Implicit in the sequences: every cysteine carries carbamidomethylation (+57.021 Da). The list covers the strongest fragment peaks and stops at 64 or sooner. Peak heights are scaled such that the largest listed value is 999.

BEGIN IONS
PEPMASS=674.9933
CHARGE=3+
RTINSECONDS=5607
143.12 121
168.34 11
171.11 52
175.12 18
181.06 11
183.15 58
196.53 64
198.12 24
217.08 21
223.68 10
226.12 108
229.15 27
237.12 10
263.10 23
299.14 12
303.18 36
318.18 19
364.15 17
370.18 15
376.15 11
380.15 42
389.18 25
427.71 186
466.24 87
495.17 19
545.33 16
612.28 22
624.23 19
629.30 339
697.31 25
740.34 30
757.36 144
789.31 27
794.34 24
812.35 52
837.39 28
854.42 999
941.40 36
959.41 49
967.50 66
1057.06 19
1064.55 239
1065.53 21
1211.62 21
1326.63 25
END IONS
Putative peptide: GIFDTYDFPLPQYYAGR [confident, 99%]
Modified residues: none
Error: +2.8 ppm
Cleavages seen: 12 of 16
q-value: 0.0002
Protein match: FAD-binding domain-containing protein (SMACR_07304, A0A8S8ZJW4)
Protein positions: 333-349
Protein's organism: Sordaria macrospora
Measured neutral mass: 2021.958 Da
Residues whose order the peaks leave open: G1-I2, D4-Y6, A15-G16
Annotated peaks: y7 854.42, y5 629.30, y9 1064.55, y7++ 427.71, y6 757.36, a2 143.12, PQ internal 226.12, y4 466.24, y8 967.50, b7 812.35, b2 171.11, b8 959.41, DTY internal 380.15, y3 303.18, b8-H2O 941.40, y6-NH3 740.34, y7-NH3 837.39, PQY internal 389.18, y11 1326.63, PQ-CO internal 198.12, b7-H2O 794.34, FD internal 263.10, y5-NH3 612.28, y10 1211.62, DT internal 217.08, DTYD internal 495.17, b3 318.18, y1 175.12, FDT internal 364.15

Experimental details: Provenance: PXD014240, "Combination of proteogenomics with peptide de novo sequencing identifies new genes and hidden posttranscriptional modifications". Derived from Sordaria macrospora. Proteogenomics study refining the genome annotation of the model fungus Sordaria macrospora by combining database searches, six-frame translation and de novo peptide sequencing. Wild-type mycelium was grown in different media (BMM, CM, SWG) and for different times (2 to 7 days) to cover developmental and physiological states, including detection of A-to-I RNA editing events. The sample: strain: R19027 (wild type); genotype: wild type; genome: PRJNA391581; material: mycelium; time: 7 days; medium: BMM liquid medium; method: trypsin digestion, pH 8. Protease used: trypsin.